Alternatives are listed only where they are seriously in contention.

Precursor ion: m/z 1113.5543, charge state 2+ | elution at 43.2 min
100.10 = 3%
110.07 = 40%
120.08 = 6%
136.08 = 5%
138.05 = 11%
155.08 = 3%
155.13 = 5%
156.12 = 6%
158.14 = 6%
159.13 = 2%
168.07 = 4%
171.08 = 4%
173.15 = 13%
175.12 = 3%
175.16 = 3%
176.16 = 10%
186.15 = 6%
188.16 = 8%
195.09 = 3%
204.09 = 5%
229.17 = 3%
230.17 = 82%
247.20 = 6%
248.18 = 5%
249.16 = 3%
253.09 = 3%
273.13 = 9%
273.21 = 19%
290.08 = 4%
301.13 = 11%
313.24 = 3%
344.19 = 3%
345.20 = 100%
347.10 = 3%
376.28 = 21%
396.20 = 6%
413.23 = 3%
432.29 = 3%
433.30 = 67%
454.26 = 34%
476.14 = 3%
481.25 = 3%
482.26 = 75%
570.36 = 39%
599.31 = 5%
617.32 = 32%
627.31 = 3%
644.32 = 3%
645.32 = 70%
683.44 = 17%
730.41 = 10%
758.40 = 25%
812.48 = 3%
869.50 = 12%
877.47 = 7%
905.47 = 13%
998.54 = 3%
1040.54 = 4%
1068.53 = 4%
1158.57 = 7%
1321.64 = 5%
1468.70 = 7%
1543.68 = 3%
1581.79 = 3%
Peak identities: 376.28 is y1 +K[TMT6plex]; 433.30 is y2 +G; 570.36 is y3 +H; 683.44 is y4 +L; 812.48 is y5 +E; 869.50 is y6 +G; 998.54 is y7 +E; 1158.57 is y8 +C[Carbamidomethyl]; 1321.64 is y9 +Y; 1468.70 is y10 +F; 1581.79 is y11 +I; 345.20 is b1 +[TMT6plex]-D; 482.26 is b2 +H; 645.32 is b3 +Y; 758.40 is b4 +I; 905.47 is b5 +F; 1068.53 is b6 +Y; 1543.68 is b10; 627.31 is b3-H2O; 454.26 is a2; 617.32 is a3; 730.41 is a4; 877.47 is a5; 1040.54 is a6; 195.09 is int(HG); 273.13 is int(HY-CO); 290.08 is int(C[Carbamidomethyl]E); 301.13 is int(HY); 347.10 is int(C[Carbamidomethyl]EG); 476.14 is int(C[Carbamidomethyl]EGE); 110.07 is immonium H; 120.08 is immonium F; 136.08 is immonium Y; 230.17 is cleaved tag
Putative peptide: [TMT6plex]-DHYIFYC[Carbamidomethyl]EGELHGK[TMT6plex]
Probability: 99%
Not ruled out: none close
Calculated monoisotopic mass: 2225.0981 Da | Intensity explained: 82% | Backbone bonds with an ion: 13 of 13 | From protein: Lipocalin-1 (LCN1, P31025) | Protein positions: 113-126 | Precursor neutral mass: 2225.094 Da

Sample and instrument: Sample species: Homo sapiens. Lenticule stroma pooled, SDT lysis, FASP trypsin digestion, TMT labelling (6 channels), high-pH reversed-phase fractionation; nano-LC C18, Q Exactive positive mode, data-dependent top-10 HCD. Sample conditions: run type: fraction series; material: corneal stroma tissue (surgical lenticule); clinical group: myopia; tmt channels: low myopia (3 pools) and high myopia (3 pools); fraction: fraction 5. The protein sample was treated with trypsin for digestion. Spectra were acquired by HCD fragmentation; the instrument was Q Exactive.